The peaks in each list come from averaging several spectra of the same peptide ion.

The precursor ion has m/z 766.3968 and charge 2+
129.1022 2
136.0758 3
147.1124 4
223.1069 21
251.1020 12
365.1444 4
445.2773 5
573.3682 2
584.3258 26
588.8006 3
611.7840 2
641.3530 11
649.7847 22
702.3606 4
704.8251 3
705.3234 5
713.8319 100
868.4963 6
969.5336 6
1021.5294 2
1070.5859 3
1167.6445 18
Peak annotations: 147.1124 (y1), 445.2773 (y4), 573.3682 (y5), 868.4963 (y8), 1070.5859 (y10), 1167.6445 (y11), 584.3258 (y11++), 641.3530 (y12++), 251.1020 (b2), 365.1444 (b3), 129.1022 (y1-H2O), 223.1069 (a2), 136.0758 (Imm-Y)
Peptide call: SYNPTTTGHKGQIK (prob. 99%)
Mods: none
Elemental formula: C66H106N20O22
Matched intensity: 44%
Backbone bonds with an ion: 7 of 13

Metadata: The sample derives from Escherichia coli. Fragmentation | HCD.